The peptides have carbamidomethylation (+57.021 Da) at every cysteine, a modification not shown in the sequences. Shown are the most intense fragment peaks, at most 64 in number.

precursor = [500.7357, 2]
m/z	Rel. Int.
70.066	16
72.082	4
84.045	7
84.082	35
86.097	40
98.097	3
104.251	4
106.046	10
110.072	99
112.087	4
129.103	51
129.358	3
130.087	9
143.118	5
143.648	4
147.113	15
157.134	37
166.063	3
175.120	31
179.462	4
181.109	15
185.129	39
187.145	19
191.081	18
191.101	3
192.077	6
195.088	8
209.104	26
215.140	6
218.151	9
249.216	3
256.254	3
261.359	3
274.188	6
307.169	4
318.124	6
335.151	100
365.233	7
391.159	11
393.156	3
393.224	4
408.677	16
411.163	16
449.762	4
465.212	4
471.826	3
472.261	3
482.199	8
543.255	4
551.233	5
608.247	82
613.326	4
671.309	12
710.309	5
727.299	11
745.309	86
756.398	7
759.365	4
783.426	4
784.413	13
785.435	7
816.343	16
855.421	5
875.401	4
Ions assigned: immonium L/I = 86.097, immonium H = 110.072, immonium R-NH3 = 112.087, a2 = 157.134, y1 = 175.120, int(AH-CO) = 181.109, b2 = 185.129, int(HG) = 195.088, int(AH) = 209.104, y2-NH3 = 318.124, y2 = 335.151, a4 = 365.233, b4 = 393.224, y7++ = 408.677, int(HGTD) = 411.163, y8++ = 465.212, y4 = 551.233, y5 = 608.247, y6-H2O = 727.299, y6 = 745.309, y7 = 816.343
Best candidate: ALAHGTDCR
Estimated confidence: 0.99
Mods: only the fixed ones
Molecular formula: C39H65N15O14S
Calculated mass: 999.4556 Da
Precursor mass error: +1.2 ppm
Cleavages seen: 7 of 8
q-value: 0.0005
Protein: DUF5107 domain-containing protein (SRIMR7_07075, A0ABY3YV89)
Taxon: Streptomyces rimosus
Neutral mass: 999.457 Da
Residues whose order the peaks leave open: T6-D7

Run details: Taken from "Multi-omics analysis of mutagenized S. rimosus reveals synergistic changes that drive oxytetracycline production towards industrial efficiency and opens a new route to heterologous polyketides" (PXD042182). The sample originates from Streptomyces rimosus subsp. rimosus. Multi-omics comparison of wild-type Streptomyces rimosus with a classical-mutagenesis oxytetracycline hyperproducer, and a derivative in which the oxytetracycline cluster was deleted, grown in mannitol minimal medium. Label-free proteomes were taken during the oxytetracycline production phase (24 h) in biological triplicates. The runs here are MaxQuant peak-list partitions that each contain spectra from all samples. Glass-bead lysis in ammonium bicarbonate, trifluoroethanol, DTT/iodoacetamide, trypsin digestion, SepPak cleanup; nanoLC C18 67 min gradient on Q Exactive Plus, data-dependent top 10 HCD; MaxQuant label-free quantification. Conditions of this sample: material: cells. Enzymatic digestion was performed using trypsin. Fragment m/z values are singly charged equivalents where a charge could be assigned, and as recorded otherwise.